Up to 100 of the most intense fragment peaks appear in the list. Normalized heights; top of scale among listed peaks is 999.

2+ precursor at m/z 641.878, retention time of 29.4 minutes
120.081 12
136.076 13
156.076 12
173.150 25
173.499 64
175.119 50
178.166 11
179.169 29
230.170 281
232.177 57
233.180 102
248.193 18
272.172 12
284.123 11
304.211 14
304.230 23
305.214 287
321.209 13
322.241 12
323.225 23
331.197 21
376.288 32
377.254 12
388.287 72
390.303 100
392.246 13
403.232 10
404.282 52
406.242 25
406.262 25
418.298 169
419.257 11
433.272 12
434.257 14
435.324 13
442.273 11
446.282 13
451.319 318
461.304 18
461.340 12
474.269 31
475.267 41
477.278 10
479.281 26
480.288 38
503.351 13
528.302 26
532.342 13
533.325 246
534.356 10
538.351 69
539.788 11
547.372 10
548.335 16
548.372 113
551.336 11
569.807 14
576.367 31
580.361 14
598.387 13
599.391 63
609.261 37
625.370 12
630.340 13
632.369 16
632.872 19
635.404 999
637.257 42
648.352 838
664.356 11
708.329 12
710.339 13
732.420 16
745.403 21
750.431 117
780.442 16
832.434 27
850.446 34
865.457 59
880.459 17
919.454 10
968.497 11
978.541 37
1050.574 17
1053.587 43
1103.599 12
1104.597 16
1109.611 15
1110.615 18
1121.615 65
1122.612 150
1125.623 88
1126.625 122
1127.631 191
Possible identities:
* [+304.2071]-LDDPLHLR [moderate, 70%]
Neutral mass: 1281.741 Da
Ions assigned: 175.119 y1, 538.351 y4, 635.404 y5, 750.431 y6, 865.457 y7, 418.298 b1, 533.325 b2, 648.352 b3, 745.403 b4, 732.420 y6-H2O, 630.340 b3-H2O, 390.303 a1, 632.872 parent-H2O^2, 305.214 tag ion

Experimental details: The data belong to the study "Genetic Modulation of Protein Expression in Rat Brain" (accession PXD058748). Sample from Rattus norvegicus. Experimental condition: material: whole brain. Protein digestion was performed with trypsin. Measured on Orbitrap Fusion (HCD).